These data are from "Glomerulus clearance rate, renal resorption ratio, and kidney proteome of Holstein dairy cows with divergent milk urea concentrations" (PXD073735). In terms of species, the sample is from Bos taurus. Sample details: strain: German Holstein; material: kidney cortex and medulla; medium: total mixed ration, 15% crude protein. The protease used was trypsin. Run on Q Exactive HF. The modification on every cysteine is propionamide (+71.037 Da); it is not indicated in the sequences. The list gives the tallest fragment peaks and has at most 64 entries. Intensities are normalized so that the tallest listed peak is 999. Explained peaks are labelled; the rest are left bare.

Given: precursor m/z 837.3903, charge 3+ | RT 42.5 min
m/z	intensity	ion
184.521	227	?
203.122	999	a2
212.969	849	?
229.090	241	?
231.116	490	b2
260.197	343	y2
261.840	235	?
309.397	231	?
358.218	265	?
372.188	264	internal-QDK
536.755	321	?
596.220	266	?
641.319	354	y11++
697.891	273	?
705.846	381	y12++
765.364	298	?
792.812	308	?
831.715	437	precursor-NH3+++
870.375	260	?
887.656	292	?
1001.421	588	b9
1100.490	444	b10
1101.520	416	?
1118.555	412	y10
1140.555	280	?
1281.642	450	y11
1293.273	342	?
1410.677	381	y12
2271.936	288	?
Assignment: MVNNGHSFNVEYDDSQDKAVLK
Confidence: very likely
Modified residues: none
Precursor mass error: -2.1 ppm
Matched intensity: 51%
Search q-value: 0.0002
Taxon: Bos taurus
Order not fixed by the main ion series: M1-V2, N3-N9, D13-V20, L21-K22